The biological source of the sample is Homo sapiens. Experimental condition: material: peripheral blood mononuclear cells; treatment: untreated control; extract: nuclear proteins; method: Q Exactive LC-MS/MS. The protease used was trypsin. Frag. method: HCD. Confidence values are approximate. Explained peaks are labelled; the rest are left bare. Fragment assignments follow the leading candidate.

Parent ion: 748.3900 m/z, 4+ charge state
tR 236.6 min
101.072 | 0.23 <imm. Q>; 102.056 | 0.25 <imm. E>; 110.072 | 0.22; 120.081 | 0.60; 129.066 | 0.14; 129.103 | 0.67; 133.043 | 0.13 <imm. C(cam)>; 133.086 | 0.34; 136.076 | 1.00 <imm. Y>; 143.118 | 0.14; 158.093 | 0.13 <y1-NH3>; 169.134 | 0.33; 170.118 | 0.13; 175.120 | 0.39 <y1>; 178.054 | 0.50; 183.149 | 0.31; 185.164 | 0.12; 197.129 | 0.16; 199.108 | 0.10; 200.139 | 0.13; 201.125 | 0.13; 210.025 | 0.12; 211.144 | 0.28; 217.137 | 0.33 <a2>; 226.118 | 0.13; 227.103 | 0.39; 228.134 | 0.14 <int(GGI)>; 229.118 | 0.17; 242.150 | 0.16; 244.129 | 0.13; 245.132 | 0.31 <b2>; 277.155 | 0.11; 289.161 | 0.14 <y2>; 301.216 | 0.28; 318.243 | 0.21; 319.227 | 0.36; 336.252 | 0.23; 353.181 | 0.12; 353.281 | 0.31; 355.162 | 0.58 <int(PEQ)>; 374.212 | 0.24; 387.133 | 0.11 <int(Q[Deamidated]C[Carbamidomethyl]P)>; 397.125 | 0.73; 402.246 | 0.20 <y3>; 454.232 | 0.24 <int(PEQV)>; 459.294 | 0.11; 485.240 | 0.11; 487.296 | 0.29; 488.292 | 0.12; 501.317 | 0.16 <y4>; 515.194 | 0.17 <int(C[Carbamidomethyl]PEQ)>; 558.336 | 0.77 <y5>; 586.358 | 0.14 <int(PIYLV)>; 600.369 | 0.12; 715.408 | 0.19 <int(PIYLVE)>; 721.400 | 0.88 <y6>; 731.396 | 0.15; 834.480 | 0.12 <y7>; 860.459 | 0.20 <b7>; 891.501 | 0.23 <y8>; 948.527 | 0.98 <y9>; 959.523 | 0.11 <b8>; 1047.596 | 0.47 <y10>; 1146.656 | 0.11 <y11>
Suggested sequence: LMEPIYLVEIQ[Deamidated]C[Carbamidomethyl]PEQVVGGIYGVLNR - 0.60; alternatively LMEPIYLVEIQC[Carbamidomethyl]PEQ[Deamidated]VVGGIYGVLNR - 0.35
Same sequence; the site is what is uncertain.
Organism: Homo sapiens | Neutral mass: 2989.531 Da